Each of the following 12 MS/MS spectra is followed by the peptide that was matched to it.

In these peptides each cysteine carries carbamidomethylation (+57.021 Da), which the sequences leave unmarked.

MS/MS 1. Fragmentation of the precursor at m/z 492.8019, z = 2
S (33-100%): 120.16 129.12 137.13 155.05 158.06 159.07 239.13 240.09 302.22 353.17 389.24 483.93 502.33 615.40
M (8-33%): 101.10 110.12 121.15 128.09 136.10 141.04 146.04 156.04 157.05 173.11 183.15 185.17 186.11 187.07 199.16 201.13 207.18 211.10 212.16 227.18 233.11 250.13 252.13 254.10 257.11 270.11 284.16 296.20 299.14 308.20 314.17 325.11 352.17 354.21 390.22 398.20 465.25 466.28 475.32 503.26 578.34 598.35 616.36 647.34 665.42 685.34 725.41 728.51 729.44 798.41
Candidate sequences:
#1 QQILLSFK(+8) (confidence 99%)
Chemical formula: C40[13C]6H77N9[15N]2O12; Error: -0.3 ppm; Residues whose order the peaks leave open: none
Assignments:
a1: 101.10
Imm-F: 120.16
y1-H2O: 137.13
y1: 155.05
b2-H2O: 239.13
b2-NH3: 240.09
b2: 257.11
y2-H2O: 284.16
y2: 302.22
y5^2+: 308.20
b3-H2O: 352.17
b3-NH3: 353.17
b3-NH3 isotope: 354.21
y3: 389.24
y3 isotope: 390.22
b4-H2O: 465.25
p-H2O^2+: 483.93
y4: 502.33
y4 isotope: 503.26
b5-H2O: 578.34
y5-NH3: 598.35
y5: 615.40
y5 isotope: 616.36
b6-H2O: 665.42
y6: 728.51
y6 isotope: 729.44

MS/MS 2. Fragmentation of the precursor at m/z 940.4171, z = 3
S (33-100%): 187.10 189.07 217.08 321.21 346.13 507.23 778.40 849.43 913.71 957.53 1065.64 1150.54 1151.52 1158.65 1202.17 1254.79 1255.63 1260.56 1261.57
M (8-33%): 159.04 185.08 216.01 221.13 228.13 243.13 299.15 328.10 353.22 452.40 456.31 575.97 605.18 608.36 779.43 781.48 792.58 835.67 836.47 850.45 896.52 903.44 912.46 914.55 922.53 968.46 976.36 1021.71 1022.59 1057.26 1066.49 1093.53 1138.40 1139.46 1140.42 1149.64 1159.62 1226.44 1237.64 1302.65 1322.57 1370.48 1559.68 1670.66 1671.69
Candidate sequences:
#1 SEEASWSESGVSSSSGDGPFAGGEVDK(+8)R(+10) (confidence 99%)
Chemical formula: C103[13C]12H173N27[15N]6O49; Error: +0.4 ppm; Residues whose order the peaks leave open: S1-E2, S7-E8, G10-V11, G16-D17, G22-D26
Assignments:
Imm-W: 159.04
y1: 185.08
a2: 189.07
b2: 217.08
y2: 321.21
b3-H2O: 328.10
b3: 346.13
y11^2+: 575.97
y7: 778.40
y7 isotope: 779.43
y16^2+: 792.58
b17^2+ or y17^2+: 835.67
y8: 849.43
y8 isotope: 850.45
b19-H2O^2+: 903.44
b19^2+: 912.46
y19^2+: 913.71
y20^2+: 957.53
b21^2+ or y21^2+: 1021.71
y22^2+: 1065.64
y10: 1093.53
y23-H2O^2+ or b11: 1149.64
y11: 1150.54
y11 isotope: 1151.52
y23^2+: 1158.65
y24^2+: 1202.17
y25^2+: 1237.64
y13: 1322.57
y17: 1670.66
y17 isotope: 1671.69

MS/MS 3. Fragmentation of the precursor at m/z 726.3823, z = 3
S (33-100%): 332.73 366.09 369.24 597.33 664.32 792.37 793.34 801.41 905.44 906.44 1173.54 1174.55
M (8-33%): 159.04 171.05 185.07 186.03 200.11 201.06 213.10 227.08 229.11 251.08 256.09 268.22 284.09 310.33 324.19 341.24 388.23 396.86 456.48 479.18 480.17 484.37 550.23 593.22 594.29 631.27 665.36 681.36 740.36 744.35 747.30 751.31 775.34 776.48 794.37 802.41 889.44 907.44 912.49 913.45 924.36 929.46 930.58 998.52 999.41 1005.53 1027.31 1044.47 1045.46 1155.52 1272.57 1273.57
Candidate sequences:
#1 LHDINAQLVEDQGFLDTLK(+8) (confidence 99%)
Chemical formula: C90[13C]6H153N23[15N]2O32; Error: -0.2 ppm; Residues whose order the peaks leave open: L1-H2, L18-K19
Assignments:
y3^2+: 185.07
b2: 251.08
y2: 268.22
b6^2+: 332.73
b3: 366.09
y3: 369.24
b7^2+: 396.86
b4: 479.18
y4: 484.37
b5: 593.22
y5: 597.33
b6: 664.32
b6 isotope: 665.36
y6: 744.35
b7-NH3: 775.34
b7: 792.37
b7 isotope: 793.34
y7: 801.41
y7 isotope: 802.41
b8: 905.44
y8-NH3: 912.49
y8-NH3 isotope: 913.45
y8: 929.46
y9: 1044.47
y9 isotope: 1045.46
y10-H2O: 1155.52
y10: 1173.54
y10 isotope: 1174.55
y11: 1272.57
y11 isotope: 1273.57

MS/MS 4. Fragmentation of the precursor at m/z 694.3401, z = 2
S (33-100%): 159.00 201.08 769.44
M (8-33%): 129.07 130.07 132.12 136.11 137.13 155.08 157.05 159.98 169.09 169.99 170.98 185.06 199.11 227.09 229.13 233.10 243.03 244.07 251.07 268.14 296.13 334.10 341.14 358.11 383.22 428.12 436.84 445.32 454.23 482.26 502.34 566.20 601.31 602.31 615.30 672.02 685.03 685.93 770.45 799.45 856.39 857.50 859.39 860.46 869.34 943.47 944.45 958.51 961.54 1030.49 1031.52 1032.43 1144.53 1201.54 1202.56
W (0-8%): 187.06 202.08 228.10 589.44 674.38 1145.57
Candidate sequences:
#1 WGNSSSPAFGELK(+8) (confidence 99%)
Chemical formula: C56[13C]6H90N14[15N]2O20; Error: -0.2 ppm; Residues whose order the peaks leave open: P7-A8, G10-E11
Assignments:
y1-H2O: 137.13
y1: 155.08
b2: 244.07
y2: 268.14
b3-NH3: 341.14
b3: 358.11
b4-NH3: 428.12
y4: 454.23
y5: 601.31
y5 isotope: 602.31
y7: 769.44
y7 isotope: 770.45
y8: 856.39
y8 isotope: 857.50
y9: 943.47
y9 isotope: 944.45
y10: 1030.49
y10 isotope: 1031.52
y11: 1144.53
y11 isotope: 1145.57
y12: 1201.54
y12 isotope: 1202.56

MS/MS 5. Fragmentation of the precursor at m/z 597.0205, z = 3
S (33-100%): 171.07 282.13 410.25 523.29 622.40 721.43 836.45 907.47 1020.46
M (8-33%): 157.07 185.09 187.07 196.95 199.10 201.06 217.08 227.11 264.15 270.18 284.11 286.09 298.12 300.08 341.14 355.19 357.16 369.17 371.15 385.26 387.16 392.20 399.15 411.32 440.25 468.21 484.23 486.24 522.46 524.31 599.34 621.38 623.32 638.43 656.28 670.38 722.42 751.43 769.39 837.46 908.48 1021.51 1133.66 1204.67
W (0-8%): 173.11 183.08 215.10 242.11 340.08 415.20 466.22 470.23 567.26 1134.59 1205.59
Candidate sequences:
#1 GLDTVVALLADVVLQPR(+10) (confidence 99%)
Chemical formula: C74[13C]6H139N17[15N]4O24; Error: +0.7 ppm; Residues whose order the peaks leave open: G1-L2
Assignments:
b2: 171.07
y1: 185.09
y2-H2O: 264.15
y2: 282.13
b3: 286.09
b4-H2O: 369.17
b8^2+: 385.26
b4: 387.16
y3-H2O: 392.20
y3: 410.25
y3 isotope: 411.32
b5-H2O or b10-H2O^2+: 468.21
b5: 486.24
y4: 523.29
y4 isotope: 524.31
y5: 622.40
y5 isotope: 623.32
b7: 656.28
y6: 721.43
y6 isotope: 722.42
b8-H2O: 751.43
b8: 769.39
y7: 836.45
y7 isotope: 837.46
y8: 907.47
y8 isotope: 908.48
y9: 1020.46
y9 isotope: 1021.51
y10: 1133.66
y10 isotope: 1134.59
y11: 1204.67
y11 isotope: 1205.59

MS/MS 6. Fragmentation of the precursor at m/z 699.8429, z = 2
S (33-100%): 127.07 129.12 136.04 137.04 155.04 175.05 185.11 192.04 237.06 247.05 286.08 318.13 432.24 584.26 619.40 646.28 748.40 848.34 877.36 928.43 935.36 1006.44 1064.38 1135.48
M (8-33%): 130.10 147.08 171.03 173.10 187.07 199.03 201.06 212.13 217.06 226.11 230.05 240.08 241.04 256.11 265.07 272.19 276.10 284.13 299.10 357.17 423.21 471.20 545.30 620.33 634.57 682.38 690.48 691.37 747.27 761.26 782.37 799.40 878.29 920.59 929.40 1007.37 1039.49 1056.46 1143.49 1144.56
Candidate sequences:
#1 GPTSQESQLNAMK(+8) (confidence 99%)
Chemical formula: C50[13C]6H95N15[15N]2O22S; Error: +0.9 ppm; Residues whose order the peaks leave open: G1-T3, S7-Q8, L9-N10, M12-K13
Assignments:
a2: 127.07
b2-H2O or y1-H2O: 137.04
y1 or b2: 155.04
b3: 256.11
y2: 286.08
y3: 357.17
y4 or b5: 471.20
y5: 584.26
p-H2O^2+: 690.48
y7-NH3: 782.37
y7: 799.40
y8: 928.43
y8 isotope: 929.40
y9-NH3: 1039.49
y9: 1056.46
y10: 1143.49
y10 isotope: 1144.56

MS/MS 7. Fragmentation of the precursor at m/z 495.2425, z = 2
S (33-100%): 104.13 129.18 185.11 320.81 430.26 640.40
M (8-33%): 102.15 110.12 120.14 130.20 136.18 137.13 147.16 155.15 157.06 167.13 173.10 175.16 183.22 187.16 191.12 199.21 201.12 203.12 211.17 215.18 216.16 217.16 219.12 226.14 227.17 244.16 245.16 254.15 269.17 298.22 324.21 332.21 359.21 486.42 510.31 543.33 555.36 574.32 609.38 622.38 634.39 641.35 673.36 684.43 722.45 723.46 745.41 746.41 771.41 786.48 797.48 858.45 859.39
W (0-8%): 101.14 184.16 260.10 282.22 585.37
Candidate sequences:
#1 MSMPIASSR(+10) (confidence 99%)
Chemical formula: C33[13C]6H70N8[15N]4O13S2; Error: -0.5 ppm; Residues whose order the peaks leave open: none
Assignments:
y1-H2O: 167.13
y1: 185.11
a2: 191.12
b2-H2O: 201.12
b2: 219.12
y2-H2O: 254.15
y6^2+: 320.81
b3-H2O: 332.21
y3: 359.21
y4: 430.26
p-H2O^2+: 486.42
y5: 543.33
y6-H2O: 622.38
y6: 640.40
y6 isotope: 641.35
y7: 771.41
y8: 858.45
y8 isotope: 859.39

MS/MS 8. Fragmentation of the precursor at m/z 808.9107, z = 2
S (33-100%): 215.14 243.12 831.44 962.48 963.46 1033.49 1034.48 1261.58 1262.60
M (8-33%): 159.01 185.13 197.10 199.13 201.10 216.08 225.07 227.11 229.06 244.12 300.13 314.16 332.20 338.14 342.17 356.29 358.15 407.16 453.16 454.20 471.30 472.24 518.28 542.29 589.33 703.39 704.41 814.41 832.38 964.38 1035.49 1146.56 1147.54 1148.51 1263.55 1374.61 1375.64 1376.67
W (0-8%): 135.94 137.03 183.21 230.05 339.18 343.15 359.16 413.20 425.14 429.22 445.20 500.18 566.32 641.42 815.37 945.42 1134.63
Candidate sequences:
#1 ELLDLAMQNAWFR(+10) (confidence 99%)
Chemical formula: C67[13C]6H111N15[15N]4O20S; Error: +0.8 ppm; Residues whose order the peaks leave open: E1-L2
Assignments:
Imm-W: 159.01
y1: 185.13
a2: 215.14
b2-H2O: 225.07
b2: 243.12
y2-H2O: 314.16
y2: 332.20
b3-H2O: 338.14
b3: 356.29
b4-H2O: 453.16
b4: 471.30
y3-H2O: 500.18
y3: 518.28
b5-H2O: 566.32
y4: 589.33
y5: 703.39
y5 isotope: 704.41
y6-NH3: 814.41
y6: 831.44
y6 isotope: 832.38
y7-NH3: 945.42
y7: 962.48
y7 isotope: 963.46
y8: 1033.49
y8 isotope: 1034.48
y9: 1146.56
y9 isotope: 1147.54
y10: 1261.58
y10 isotope: 1262.60
y11: 1374.61
y11 isotope: 1375.64

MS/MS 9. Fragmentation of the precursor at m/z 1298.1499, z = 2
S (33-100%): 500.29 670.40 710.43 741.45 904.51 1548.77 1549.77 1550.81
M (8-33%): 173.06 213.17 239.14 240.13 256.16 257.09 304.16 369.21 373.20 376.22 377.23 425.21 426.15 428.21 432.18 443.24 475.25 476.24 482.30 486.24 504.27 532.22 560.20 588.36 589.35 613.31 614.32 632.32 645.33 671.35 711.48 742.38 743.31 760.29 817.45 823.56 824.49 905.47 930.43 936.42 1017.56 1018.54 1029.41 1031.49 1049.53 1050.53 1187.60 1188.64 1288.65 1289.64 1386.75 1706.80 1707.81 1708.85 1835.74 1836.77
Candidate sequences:
#1 TVDGMQQEGTPYTGILYAGIMLTK(+8) (confidence 99%)
Chemical formula: C108[13C]6H183N25[15N]2O37S2; Error: +0.0 ppm; Residues whose order the peaks leave open: T1-G4, G9-T10, P11-Y12, G14-I15, T23-K24
Assignments:
a2: 173.06
y2-NH3: 239.14
y2: 256.16
y3: 369.21
b4: 373.20
y4-H2O: 482.30
b5-H2O: 486.24
y4: 500.29
b5: 504.27
y5: 613.31
b6-H2O: 614.32
b6: 632.32
y12^2+: 645.33
y6: 670.40
y6 isotope: 671.35
y7: 741.45
b7: 760.29
y8: 904.51
y8 isotope: 905.47
y9: 1017.56
y9 isotope: 1018.54
b10-H2O: 1029.41
y11: 1187.60
y11 isotope: 1188.64
y12: 1288.65
y12 isotope: 1289.64
y14: 1548.77
y14 isotope: 1549.77
y16: 1706.80
y16 isotope: 1707.81
b17-H2O: 1836.77

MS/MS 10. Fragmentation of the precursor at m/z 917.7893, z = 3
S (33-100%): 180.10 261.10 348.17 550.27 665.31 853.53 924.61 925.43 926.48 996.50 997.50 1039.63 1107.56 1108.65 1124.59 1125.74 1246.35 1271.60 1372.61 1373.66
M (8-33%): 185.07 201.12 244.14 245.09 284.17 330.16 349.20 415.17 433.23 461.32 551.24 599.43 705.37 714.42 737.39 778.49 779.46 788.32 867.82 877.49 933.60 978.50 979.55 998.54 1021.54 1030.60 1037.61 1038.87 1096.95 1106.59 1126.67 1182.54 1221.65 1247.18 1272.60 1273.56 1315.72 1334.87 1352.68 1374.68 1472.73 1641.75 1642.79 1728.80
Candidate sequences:
#1 IM(ox)SLVDPNHSGLVTFQAFIDFMSR(+10) (confidence 99%)
Chemical formula: C117[13C]6H189N27[15N]4O36S2; Error: +0.9 ppm; Residues whose order the peaks leave open: I1-M2, P7-N8, G11-V13, F21-S23
Assignments:
y1: 185.07
b2-NH3: 244.14
b2: 261.10
b3-H2O: 330.16
b3: 348.17
a4: 433.23
b4: 461.32
y4: 550.27
y4 isotope: 551.24
y5: 665.31
y6: 778.49
y16-H2O^2+: 924.61
y7: 925.43
y7 isotope: 926.48
y16^2+: 933.60
y8-H2O or b18-H2O^2+: 978.50
y8: 996.50
y8 isotope: 997.50
y18^2+: 1038.87
y19^2+: 1096.95
y9-H2O: 1106.59
y9-NH3: 1107.56
y9-NH3 isotope: 1108.65
y9: 1124.59
y22^2+: 1246.35
y10: 1271.60
y10 isotope: 1272.60
y11: 1372.61
y11 isotope: 1373.66
y14: 1641.75
y14 isotope: 1642.79
y15: 1728.80

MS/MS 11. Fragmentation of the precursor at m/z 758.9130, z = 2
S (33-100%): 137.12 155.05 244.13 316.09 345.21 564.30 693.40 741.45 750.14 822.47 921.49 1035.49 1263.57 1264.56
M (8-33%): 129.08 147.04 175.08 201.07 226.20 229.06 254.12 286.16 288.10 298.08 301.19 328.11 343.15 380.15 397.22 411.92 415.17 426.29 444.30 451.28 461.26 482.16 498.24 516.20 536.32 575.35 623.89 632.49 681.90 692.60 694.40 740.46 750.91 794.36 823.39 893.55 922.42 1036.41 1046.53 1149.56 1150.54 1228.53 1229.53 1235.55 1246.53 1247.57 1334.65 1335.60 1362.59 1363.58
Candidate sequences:
#1 R(+10)VNAIEEVNNNVK(+8) (confidence 99%)
Chemical formula: C50[13C]12H107N15[15N]6O22; Error: -0.6 ppm; Residues whose order the peaks leave open: R1-N3
Assignments:
y1-H2O: 137.12
y1: 155.05
y2: 254.12
b3: 380.15
b4: 451.28
b8^2+: 461.26
y4: 482.16
a5: 536.32
b5: 564.30
b10^2+: 575.35
b11^2+: 632.49
b12^2+: 681.90
b6: 693.40
b6 isotope: 694.40
p-H2O^2+: 750.14
a7: 794.36
b7: 822.47
b7 isotope: 823.39
b8: 921.49
b8 isotope: 922.42
b9: 1035.49
b9 isotope: 1036.41
b10: 1149.56
b10 isotope: 1150.54
a11: 1235.55
b11-NH3: 1246.53
b11: 1263.57
b11 isotope: 1264.56
a12: 1334.65
b12: 1362.59

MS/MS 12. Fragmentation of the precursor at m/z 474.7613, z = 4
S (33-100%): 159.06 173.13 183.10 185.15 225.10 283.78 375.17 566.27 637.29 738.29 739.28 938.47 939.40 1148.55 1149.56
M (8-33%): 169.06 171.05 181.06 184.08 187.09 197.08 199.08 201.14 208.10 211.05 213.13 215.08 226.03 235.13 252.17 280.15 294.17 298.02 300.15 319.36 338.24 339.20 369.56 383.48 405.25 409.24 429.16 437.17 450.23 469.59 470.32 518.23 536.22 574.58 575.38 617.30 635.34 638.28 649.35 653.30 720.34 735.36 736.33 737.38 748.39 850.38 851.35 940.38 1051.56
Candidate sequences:
#1 VISHPTLPISITAHEDR(+10) (confidence 99%)
Chemical formula: C77[13C]6H136N20[15N]4O26; Error: +1.1 ppm; Residues whose order the peaks leave open: V1-I2, S3-H4, P5-T6, E15-D16
Assignments:
y1: 185.15
b2: 213.13
y3^2+: 215.08
y4^2+: 283.78
y2 or b3: 300.15
y5^2+: 319.36
b7^2+: 375.17
a4: 409.24
y3: 429.16
b4: 437.17
y4: 566.27
b6-H2O: 617.30
b6: 635.34
y5: 637.29
y5 isotope: 638.28
y6-H2O: 720.34
y6: 738.29
y6 isotope: 739.28
b7: 748.39
y7: 851.35
y8: 938.47
y8 isotope: 939.40
y9: 1051.56
y10: 1148.55
y10 isotope: 1149.56

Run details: Species of origin: Homo sapiens. Recorded on Orbitrap Fusion. Fragment tolerance: 0.5 m/z.